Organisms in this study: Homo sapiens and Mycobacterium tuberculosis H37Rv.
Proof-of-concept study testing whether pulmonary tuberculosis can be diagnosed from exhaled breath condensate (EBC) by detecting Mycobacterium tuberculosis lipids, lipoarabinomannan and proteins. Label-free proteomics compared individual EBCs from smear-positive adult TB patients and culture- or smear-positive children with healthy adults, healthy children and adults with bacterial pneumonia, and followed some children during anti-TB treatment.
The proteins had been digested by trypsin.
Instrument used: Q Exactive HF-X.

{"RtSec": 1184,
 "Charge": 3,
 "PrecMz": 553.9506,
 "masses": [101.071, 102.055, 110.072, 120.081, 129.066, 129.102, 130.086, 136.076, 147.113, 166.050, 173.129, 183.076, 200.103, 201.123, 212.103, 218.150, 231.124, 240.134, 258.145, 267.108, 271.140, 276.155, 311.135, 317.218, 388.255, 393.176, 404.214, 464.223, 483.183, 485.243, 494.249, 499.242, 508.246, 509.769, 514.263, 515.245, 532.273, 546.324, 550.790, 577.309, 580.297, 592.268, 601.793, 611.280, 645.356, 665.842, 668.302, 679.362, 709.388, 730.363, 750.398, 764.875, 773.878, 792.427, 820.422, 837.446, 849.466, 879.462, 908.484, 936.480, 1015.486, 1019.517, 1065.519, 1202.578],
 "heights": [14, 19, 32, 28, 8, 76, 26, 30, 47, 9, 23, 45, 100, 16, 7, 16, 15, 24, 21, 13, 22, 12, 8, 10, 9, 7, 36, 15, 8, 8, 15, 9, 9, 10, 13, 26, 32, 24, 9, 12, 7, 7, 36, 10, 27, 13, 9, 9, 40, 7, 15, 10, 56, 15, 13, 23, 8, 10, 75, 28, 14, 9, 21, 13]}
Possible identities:
  LSEKHEGSFIQGAEK, 99%
Modified residues: none
Chemical formula: C72H114N20O25
Calculated mass: 1658.8264 Da
Error: +2.1 ppm
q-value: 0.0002
Protein's organism: Homo sapiens
Residues the ladder does not order: G12-A13
Matched peaks: 129.102 (y1-H2O+), 773.878 (y14++), 147.113 (y1+), 601.793 (y11++), 404.214 (y4+), 110.072 (immonium H), 532.273 (y5+), 120.081 (immonium F), 936.480 (y9+), 645.356 (y6+), 515.245 (y5-NH3+), 130.086 (y1-NH3+), 173.129 (a2+), 258.145 (y2-H2O+), 1065.519 (y10+), 102.055 (immonium E), 201.123 (b2+), 792.427 (y7+), 101.071 (immonium Q), 1015.486 (b9+), 665.842 (y12++), 1202.578 (y11+), 514.263 (y5-H2O+), 267.108 (int HE), 276.155 (y2+), 577.309 (b5-H2O+), 764.875 (y14-H2O++), 879.462 (y8+), 508.246 (b9++), 499.242 (b9-H2O++), 129.066 (int GA), 730.363 (y13++)